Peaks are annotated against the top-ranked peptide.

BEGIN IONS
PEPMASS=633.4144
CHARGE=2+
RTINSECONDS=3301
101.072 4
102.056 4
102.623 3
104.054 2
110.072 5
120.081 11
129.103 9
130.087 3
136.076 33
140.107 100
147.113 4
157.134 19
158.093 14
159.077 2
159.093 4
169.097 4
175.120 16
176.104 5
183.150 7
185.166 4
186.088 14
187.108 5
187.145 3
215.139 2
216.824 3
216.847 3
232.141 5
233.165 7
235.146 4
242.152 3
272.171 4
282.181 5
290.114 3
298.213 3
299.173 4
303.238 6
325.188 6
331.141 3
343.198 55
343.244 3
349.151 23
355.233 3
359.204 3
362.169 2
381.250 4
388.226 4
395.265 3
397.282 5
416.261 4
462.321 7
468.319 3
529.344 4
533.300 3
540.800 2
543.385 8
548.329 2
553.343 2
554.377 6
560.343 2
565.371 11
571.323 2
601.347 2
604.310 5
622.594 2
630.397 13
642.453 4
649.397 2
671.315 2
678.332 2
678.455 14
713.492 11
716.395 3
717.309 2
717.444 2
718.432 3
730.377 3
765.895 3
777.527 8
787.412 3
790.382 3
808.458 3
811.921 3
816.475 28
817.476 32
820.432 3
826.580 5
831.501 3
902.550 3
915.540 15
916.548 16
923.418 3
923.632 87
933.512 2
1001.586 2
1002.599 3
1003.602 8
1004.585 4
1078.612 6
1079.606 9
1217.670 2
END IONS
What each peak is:
147.11 → y1
543.39 → y4
642.45 → y5
713.49 → y6
826.58 → y7
923.63 → y8
462.32 → y8 2+
554.38 → y9 2+
159.08 → b2
343.20 → b3
553.34 → b5
129.10 → y1-H2O
130.09 → y1-NH3
325.19 → b3-H2O
1003.60 → b9-NH3
282.18 → int PIA
355.23 → int AVK(+56.03)
381.25 → int PIAV
395.27 → int K(+56.03)PI
397.28 → int VK(+56.03)L
468.32 → int IAVK(+56.03)
565.37 → int PIAVK(+56.03)
678.46 → int PIAVK(+56.03)L
Best candidate: TGK(+56.03)PIAVK(+56.03)LVK
Posterior probability: 90%
PTMs: propionylation on K3 and propionylation on K8 | Calculated monoisotopic mass: 1264.8119 Da | Explained intensity: 32% | Backbone bonds with an ion: 7 of 10 | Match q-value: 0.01 | From protein: Cold shock domain-containing protein E1 (CSDE1, O75534) | Position in protein: 79-89 | Order not shown by the fragments: T1-G2, K8-V10

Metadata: The analysed material came from Homo sapiens. The proteins had been digested by trypsin. Fragment spectra were generated by HCD and measured on Q Exactive HF.